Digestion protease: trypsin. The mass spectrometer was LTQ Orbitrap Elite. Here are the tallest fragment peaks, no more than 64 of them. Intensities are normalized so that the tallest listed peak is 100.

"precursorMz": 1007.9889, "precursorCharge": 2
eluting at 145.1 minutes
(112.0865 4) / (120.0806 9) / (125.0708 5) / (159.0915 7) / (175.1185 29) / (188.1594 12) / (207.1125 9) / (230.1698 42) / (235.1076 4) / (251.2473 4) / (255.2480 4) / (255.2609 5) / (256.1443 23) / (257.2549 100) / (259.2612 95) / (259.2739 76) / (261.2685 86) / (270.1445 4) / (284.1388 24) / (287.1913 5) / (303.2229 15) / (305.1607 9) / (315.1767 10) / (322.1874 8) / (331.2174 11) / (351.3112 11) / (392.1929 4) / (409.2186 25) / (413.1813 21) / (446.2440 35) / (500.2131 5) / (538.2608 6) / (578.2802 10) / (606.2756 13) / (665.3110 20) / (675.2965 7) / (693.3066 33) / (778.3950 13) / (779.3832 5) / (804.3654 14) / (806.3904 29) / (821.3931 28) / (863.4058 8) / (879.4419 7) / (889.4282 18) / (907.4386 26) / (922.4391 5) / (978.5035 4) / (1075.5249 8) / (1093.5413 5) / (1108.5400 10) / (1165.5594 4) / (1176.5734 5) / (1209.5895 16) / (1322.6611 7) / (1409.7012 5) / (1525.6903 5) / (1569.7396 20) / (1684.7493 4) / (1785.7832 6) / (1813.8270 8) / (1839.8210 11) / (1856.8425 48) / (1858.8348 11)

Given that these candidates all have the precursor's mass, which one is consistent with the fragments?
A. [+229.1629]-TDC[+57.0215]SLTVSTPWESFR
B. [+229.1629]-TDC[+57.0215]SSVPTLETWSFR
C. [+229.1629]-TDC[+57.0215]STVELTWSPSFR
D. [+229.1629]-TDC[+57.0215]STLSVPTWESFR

[+229.1629]-TDC[+57.0215]SLTVSTPWESFR, labeled A.

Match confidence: high, 99%
Explained peaks:
mz,ion
175.1185,y1
322.1874,y2
409.2186,y3
538.2608,y4
821.3931,y6
922.4391,y7
1108.5400,y9
1209.5895,y10
1322.6611,y11
1409.7012,y12
1569.7396,y13
1684.7493,y14
331.2174,b1
446.2440,b2
606.2756,b3
693.3066,b4
806.3904,b5
907.4386,b6
1093.5413,b8
305.1607,y2-17
392.1929,y3-17
804.3654,y6-17
675.2965,b4-18
889.4282,b6-18
1075.5249,b8-18
1176.5734,b9-18
303.2229,a1
578.2802,a3
665.3110,a4
778.3950,a5
879.4419,a6
413.1813,internal PWE
500.2131,internal PWES
112.0865,Imm-R-17
120.0806,Imm-F
159.0915,Imm-W
230.1698,cleaved tag